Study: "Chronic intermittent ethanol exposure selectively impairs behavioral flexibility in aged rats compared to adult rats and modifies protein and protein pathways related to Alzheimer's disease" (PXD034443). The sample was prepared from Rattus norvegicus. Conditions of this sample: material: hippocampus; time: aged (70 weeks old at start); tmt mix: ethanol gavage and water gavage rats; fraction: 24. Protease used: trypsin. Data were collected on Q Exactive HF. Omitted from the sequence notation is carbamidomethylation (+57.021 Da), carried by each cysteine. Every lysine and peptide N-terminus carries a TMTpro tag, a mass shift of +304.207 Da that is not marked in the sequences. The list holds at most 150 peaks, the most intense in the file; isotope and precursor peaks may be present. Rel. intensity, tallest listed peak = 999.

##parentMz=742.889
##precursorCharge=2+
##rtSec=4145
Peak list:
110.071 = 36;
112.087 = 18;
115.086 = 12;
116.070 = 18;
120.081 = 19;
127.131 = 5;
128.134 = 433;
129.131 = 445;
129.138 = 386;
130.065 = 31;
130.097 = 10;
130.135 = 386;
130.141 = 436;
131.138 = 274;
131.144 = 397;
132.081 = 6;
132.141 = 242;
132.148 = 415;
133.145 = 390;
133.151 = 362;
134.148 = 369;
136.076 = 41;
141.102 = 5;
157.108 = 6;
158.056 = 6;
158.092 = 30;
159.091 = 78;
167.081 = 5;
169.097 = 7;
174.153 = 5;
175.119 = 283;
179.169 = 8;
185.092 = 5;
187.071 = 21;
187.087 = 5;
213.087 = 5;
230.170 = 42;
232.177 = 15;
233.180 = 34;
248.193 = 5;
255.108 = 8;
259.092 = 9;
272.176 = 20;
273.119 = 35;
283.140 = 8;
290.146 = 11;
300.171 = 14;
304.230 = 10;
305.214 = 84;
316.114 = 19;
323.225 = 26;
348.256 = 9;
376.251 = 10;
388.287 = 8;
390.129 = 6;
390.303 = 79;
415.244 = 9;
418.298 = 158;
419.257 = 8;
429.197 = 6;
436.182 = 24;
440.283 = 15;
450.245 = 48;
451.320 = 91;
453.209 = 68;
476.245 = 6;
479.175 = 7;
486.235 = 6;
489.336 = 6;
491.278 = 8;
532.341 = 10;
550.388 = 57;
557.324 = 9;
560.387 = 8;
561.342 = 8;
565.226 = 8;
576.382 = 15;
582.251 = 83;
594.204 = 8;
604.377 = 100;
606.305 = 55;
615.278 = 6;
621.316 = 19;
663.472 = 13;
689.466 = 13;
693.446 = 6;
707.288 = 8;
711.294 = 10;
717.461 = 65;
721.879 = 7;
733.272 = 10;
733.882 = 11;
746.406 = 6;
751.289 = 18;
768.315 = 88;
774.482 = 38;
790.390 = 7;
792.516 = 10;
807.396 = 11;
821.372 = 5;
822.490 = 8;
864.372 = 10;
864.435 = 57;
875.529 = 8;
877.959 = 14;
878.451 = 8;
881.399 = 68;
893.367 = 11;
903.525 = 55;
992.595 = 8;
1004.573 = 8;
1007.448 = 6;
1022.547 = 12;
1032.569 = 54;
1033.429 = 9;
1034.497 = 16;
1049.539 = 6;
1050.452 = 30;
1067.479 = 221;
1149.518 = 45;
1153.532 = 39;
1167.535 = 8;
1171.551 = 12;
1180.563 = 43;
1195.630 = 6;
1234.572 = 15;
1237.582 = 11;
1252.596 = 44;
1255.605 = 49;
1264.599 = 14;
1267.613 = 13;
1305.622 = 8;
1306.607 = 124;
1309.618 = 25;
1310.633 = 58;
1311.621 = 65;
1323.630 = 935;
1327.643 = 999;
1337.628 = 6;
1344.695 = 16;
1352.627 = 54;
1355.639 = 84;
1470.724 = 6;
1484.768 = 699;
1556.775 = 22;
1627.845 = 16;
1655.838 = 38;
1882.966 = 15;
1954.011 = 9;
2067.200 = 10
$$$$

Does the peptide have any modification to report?
No, none to report.

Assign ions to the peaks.
1484.768	p
129.131	tag reporter
130.141	tag reporter
128.134	tag reporter
132.148	tag reporter
131.144	tag reporter
133.145	tag reporter
129.138	tag reporter
130.135	tag reporter
134.148	tag reporter
133.151	tag reporter
175.119	y1
131.138	tag reporter
132.141	tag reporter
1067.479	y8
418.298	b1
604.377	b2
768.315	y6
305.214	whole tag
582.251	y4
390.303	a1
159.091	Imm-W
881.399	y7
453.209	y3
717.461	b3
903.525	b5
1032.569	b6
136.076	Imm-Y
774.482	b4
273.119	y2-NH3
158.092	y1-NH3
1050.452	y8-NH3
436.182	y3-NH3
316.114	int GEE
112.087	Imm-R-NH3
751.289	y6-NH3
576.382	a2
689.466	a3
290.146	y2
733.882	p-H2O 2+
711.294	y5
864.372	y7-NH3
875.529	a5
1004.573	a6
565.226	y4-NH3
479.175	int GEEY
486.235	int WIGE
429.197	int IGEE
1195.630	b7
157.108	y1-H2O
127.131	tag reporter

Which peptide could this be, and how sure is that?
IWIGEEYDR
Confidence: 99%